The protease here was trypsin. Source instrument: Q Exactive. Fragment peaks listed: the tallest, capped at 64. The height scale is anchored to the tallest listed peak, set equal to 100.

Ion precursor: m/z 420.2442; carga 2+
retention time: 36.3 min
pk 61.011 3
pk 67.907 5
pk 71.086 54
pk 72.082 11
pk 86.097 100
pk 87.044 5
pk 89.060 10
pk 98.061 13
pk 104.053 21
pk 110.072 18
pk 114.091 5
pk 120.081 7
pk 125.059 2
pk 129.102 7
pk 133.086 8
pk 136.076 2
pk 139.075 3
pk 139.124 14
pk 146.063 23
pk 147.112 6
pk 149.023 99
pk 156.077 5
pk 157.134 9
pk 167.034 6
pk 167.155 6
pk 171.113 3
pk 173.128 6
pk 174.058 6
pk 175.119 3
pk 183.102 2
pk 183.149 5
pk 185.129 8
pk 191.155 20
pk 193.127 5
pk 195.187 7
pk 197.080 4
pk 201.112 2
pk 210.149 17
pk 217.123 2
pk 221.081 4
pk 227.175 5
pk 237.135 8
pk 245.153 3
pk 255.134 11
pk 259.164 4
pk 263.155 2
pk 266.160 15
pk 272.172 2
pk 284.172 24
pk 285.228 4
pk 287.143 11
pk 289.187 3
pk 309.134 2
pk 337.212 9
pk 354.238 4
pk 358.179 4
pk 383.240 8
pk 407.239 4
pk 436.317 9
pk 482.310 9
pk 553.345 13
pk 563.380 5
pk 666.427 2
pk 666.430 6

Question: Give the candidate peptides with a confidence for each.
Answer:
  (ac)-MLAVVHK, 0.99

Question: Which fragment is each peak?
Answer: 72.082: immonium V, 86.097: immonium L/I, 104.053: immonium M, 110.072: immonium H, 129.102: y1-H2O, 146.063: a1, 147.112: y1, 174.058: b1, 266.160: y2-H2O, 284.172: y2, 287.143: b2, 358.179: b3, 383.240: y3, 407.239: internal-AVVH, 482.310: y4, 553.345: y5, 666.430: y6

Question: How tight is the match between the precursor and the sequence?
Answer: Taking 420.2440 as the calculated m/z, the error equals +0.4 ppm.

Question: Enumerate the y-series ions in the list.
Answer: y1, y2, y3, y4, y5 and y6.